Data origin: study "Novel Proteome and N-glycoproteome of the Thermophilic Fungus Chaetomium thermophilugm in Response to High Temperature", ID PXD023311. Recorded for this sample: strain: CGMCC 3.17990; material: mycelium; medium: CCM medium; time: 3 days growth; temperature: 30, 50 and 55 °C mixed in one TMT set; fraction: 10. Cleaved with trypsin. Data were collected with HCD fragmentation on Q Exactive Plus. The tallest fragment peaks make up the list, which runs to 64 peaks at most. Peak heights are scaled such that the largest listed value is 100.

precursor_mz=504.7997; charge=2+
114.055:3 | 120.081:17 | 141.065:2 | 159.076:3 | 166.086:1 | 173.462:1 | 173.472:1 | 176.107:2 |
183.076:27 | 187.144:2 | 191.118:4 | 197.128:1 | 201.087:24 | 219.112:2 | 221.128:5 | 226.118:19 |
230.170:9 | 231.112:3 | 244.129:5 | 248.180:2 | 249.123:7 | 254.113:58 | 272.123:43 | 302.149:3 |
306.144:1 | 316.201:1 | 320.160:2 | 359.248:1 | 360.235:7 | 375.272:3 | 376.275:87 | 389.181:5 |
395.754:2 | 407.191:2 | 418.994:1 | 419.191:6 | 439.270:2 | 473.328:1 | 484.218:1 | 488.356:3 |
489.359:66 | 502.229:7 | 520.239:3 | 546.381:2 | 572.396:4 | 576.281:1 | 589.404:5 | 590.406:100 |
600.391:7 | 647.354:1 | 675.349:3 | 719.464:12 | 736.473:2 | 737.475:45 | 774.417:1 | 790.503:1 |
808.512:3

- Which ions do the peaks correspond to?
  * 114.055 = b1
* 120.081 = imm. F
* 141.065 = internal SA-H2O
* 159.076 = internal SA
* 183.076 = b2-H2O
* 191.118 = internal AF-CO
* 201.087 = b2
* 219.112 = internal AF
* 221.128 = internal FT-CO
* 230.170 = tag ion
* 231.112 = internal FT-H2O
* 244.129 = a3
* 249.123 = internal FT
* 254.113 = b3-H2O
* 272.123 = b3
* 302.149 = internal AFT-H2O
* 306.144 = internal SAF
* 320.160 = internal AFT
* 359.248 = y1-NH3
* 360.235 = y4-H2O^2+
* 376.275 = y1
* 395.754 = y5-H2O^2+
* 407.191 = internal SAFT
* 419.191 = b4
* 439.270 = y6-H2O^2+
* 489.359 = y2
* 502.229 = b5-H2O
* 520.239 = b5
* 572.396 = y3-H2O
* 590.406 = y3
* 719.464 = y4-H2O
* 737.475 = y4
* 790.503 = y5-H2O
* 808.512 = y5

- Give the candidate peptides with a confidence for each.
  1. (ac)-ASAFTIK(tmt), 99%

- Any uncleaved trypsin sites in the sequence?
  No site was missed.